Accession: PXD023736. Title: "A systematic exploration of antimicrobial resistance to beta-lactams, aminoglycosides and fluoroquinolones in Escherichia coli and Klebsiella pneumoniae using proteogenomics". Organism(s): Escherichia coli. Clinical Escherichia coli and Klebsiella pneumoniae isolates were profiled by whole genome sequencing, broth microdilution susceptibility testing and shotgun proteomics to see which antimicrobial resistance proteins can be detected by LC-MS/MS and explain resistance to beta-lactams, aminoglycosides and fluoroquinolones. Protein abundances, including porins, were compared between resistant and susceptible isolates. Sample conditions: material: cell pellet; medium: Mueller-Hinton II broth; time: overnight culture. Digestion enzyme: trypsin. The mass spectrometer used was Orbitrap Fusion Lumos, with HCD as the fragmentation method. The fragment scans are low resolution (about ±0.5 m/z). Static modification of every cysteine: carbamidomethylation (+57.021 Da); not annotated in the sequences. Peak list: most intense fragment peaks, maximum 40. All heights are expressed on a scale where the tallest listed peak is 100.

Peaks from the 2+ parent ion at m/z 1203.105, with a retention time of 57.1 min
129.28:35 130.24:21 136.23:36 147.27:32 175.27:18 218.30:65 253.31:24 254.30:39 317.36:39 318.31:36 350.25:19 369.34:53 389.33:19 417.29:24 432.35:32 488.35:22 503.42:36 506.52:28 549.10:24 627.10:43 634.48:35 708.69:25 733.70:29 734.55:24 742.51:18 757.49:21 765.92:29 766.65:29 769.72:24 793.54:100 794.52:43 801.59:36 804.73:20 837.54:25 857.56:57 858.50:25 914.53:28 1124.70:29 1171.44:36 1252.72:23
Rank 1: RPDLM(+15.99)IDGPLQYDAAVMADVAK, 0.90
Modifications: oxidation on M5 | Theoretical neutral mass: 2404.1767 Da | Matched intensity: 59% | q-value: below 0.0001
Fragment assignments: 129.28 is a1, 136.23 is imm. Y, 147.27 is y1, 218.30 is y2, 254.30 is b2, 317.36 is y3, 369.34 is b3, 432.35 is y4, 503.42 is y5, 627.10 is b11 2+, 634.48 is y6, 708.69 is b12 2+, 733.70 is y7, 742.51 is b6, 765.92 is b13 2+ or y15-H2O 2+, 801.59 is b14 2+, 804.73 is y8, 857.56 is b7, 858.50 is b7 iso1, 914.53 is b8, 1124.70 is b10, 1252.72 is b11